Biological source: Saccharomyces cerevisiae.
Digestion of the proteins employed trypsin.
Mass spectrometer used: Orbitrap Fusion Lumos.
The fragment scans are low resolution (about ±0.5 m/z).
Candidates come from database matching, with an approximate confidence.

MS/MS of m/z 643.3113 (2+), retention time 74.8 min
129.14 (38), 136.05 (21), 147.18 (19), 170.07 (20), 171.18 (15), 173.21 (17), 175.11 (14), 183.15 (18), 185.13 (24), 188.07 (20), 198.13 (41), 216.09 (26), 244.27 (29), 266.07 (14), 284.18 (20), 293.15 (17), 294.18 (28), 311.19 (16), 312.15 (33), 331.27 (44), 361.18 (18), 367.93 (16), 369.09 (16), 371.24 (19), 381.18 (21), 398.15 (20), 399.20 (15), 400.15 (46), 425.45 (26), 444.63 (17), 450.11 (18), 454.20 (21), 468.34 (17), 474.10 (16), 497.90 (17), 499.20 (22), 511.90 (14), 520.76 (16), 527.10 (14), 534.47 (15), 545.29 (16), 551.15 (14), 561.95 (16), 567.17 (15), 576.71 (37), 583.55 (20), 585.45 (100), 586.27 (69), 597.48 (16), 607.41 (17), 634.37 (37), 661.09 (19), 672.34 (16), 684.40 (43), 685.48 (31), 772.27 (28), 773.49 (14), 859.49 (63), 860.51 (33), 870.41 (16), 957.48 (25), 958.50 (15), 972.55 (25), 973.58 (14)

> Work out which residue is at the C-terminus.
Lysine [K].

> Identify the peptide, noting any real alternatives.
QSISSVSVS[Phospho]PSK, near certain

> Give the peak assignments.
{"129.14": "y_1-H2O", "147.18": "y_1", "188.07": "a_2", "198.13": "b_2-H2O", "216.09": "b_2", "311.19": "b_3-H2O", "312.15": "b_3-NH3", "331.27": "y_3", "398.15": "b_4-H2O", "400.15": "y_4-H3PO4", "499.20": "y_5-H3PO4", "597.48": "y_5", "634.37": "p-H2O^2", "672.34": "b_7-NH3", "684.40": "y_6", "859.49": "y_9-H3PO4", "860.51": "y_9-H3PO4 13C", "870.41": "y_8", "957.48": "y_9", "958.50": "y_9 13C", "972.55": "y_10-H3PO4", "973.58": "y_10-H3PO4 13C"}

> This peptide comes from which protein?
Serine/threonine-protein kinase GIN4 (GIN4, Q12263), residues 381 to 392.

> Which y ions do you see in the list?
y1, y3, y5, y6, y8 and y9.

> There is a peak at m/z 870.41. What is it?
The signal at m/z 870.41 is annotated y_8: the last 8 residues (SVSVSPSK), charge 1+.